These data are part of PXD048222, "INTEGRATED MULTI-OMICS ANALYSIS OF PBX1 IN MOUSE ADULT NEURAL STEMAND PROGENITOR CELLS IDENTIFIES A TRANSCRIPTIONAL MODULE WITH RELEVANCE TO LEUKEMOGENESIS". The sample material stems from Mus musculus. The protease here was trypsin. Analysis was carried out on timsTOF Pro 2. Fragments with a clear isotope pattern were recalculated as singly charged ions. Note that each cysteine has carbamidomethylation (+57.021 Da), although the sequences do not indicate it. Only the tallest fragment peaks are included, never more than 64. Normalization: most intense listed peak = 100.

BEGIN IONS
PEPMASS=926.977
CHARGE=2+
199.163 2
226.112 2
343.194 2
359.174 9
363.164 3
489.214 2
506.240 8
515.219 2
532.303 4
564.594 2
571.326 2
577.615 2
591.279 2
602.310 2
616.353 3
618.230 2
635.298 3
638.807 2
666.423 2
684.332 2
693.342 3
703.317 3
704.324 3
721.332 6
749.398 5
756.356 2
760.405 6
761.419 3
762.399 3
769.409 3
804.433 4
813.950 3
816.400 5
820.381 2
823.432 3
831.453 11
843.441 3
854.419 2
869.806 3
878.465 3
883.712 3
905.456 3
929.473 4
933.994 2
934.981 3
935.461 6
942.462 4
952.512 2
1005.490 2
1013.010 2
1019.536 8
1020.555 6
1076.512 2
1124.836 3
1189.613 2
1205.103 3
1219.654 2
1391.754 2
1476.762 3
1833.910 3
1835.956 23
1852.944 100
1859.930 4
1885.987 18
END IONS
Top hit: MNLFQSITSALDNSLAK
Conf.: 99%
Modified residues: none; Formula: C80H133N21O27S; Bonds covered: 9 of 16; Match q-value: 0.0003; Residues whose order the peaks leave open: M1-N2, A10-D12, N13-K17
Assignments: parent 1852.944; y8 831.453; b3 359.174; y10 1019.536; b4 506.240; b6 721.332; b8 935.461; b7-H2O 816.400; y15++ 804.433; y5 532.303; y14-H2O 1476.762; int(FQS) 363.164; b6-H2O 703.317; b4-NH3 489.214; b10-NH3 1076.512; y12 1219.654